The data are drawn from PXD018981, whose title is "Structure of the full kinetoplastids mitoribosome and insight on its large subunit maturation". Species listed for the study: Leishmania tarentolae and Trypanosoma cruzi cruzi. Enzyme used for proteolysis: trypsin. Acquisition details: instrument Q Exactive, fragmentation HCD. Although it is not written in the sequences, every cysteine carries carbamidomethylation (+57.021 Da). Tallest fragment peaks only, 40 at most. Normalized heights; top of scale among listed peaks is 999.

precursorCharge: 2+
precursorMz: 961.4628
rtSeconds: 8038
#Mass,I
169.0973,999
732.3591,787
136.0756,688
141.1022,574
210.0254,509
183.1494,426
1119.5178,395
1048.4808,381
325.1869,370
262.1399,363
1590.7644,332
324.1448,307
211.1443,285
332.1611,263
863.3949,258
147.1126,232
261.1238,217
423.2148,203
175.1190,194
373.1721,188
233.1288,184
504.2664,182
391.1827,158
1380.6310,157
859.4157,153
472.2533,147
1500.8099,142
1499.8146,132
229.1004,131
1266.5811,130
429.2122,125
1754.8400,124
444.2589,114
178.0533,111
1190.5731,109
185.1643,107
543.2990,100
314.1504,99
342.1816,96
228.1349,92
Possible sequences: {"APYPLNFAGQMPMLEDK": "near certain, 99%"}
Modified residues: none
Elemental formula: C87H132N20O25S2
Calculated mass: 1920.9114 Da
Error: -0.2 ppm
Bond coverage: 13 of 16
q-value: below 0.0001
Observed mass: 1920.911 Da
Residues the ladder does not order: A1-P2, G9-Q10, P12-M13
Assigned peaks:
169.0973 b2
732.3591 y6
136.0756 immonium Y
141.1022 a2
183.1494 PL-CO internal
1119.5178 y10
1048.4808 y9
325.1869 PLN internal
262.1399 y2
1590.7644 y14
211.1443 PL internal
332.1611 b3
863.3949 y7
147.1126 y1
261.1238 PY internal
373.1721 y3-H2O
233.1288 PY-CO internal
504.2664 y4
391.1827 y3
1380.6310 y12
472.2533 PLNF internal
229.1004 MP internal
1266.5811 y11
429.2122 b4
1190.5731 b11
314.1504 b3-H2O
228.1349 LN internal